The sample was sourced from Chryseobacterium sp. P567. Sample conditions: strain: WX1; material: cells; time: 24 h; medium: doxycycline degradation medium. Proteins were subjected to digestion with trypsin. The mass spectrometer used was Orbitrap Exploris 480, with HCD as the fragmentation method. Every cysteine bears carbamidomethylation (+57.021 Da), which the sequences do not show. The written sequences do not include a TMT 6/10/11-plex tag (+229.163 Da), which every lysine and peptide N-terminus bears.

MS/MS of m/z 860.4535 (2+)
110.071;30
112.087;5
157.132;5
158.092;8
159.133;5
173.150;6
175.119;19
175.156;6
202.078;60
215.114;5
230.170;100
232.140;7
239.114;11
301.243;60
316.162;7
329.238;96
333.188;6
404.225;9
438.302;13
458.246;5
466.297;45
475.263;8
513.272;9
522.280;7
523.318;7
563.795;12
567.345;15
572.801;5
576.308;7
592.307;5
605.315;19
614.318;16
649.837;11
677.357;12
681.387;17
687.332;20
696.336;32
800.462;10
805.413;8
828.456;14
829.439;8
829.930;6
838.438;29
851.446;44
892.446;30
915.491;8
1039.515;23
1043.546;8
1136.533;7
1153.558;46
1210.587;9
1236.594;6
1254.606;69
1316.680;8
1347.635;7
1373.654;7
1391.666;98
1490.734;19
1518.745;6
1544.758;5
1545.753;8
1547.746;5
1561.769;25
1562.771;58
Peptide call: VHTNFSQTTAATGR (confidence 0.99)
Modifications: only the fixed ones
Molecular formula: C70[13C]4H119N22[15N]O24
Monoisotopic mass: 1718.8903 Da
Precursor error: +1.3 ppm
Share of listed intensity explained: 76%
Neutral mass: 1718.892 Da
Order taken from the database: none
Explained peaks:
110.071;30 "immonium H"
112.087;5 "immonium R-NH3"
157.132;5 "?"
158.092;8 "y1-NH3"
159.133;5 "?"
173.150;6 "?"
175.119;19 "y1"
175.156;6 "?"
202.078;60 "?"
215.114;5 "y2-NH3"
230.170;100 "whole tag"
232.140;7 "y2"
239.114;11 "internal-HT"
301.243;60 "a1"
316.162;7 "y3-NH3"
329.238;96 "b1"
333.188;6 "y3"
404.225;9 "y4"
438.302;13 "a2"
458.246;5 "?"
466.297;45 "b2"
475.263;8 "y5"
513.272;9 "b7-H2O 2+"
522.280;7 "b7 2+"
523.318;7 "?"
563.795;12 "b8-H2O 2+"
567.345;15 "b3"
572.801;5 "b8 2+"
576.308;7 "y6"
592.307;5 "?"
605.315;19 "?"
614.318;16 "b9-H2O 2+"
649.837;11 "b10-H2O 2+"
677.357;12 "y7"
681.387;17 "b4"
687.332;20 "y13-H2O 2+"
696.336;32 "y13 2+"
800.462;10 "a5"
805.413;8 "y8"
828.456;14 "b5"
829.439;8 "?"
829.930;6 "?"
838.438;29 "?"
851.446;44 "precursor-H2O 2+"
892.446;30 "y9"
915.491;8 "b6"
1039.515;23 "y10"
1043.546;8 "b7"
1136.533;7 "y11-NH3"
1153.558;46 "y11"
1210.587;9 "?"
1236.594;6 "y12-H2O"
1254.606;69 "y12"
1316.680;8 "b10"
1347.635;7 "?"
1373.654;7 "y13-H2O"
1391.666;98 "y13"
1490.734;19 "?"
1518.745;6 "?"
1544.758;5 "?"
1545.753;8 "?"
1547.746;5 "?"
1561.769;25 "?"
1562.771;58 "?"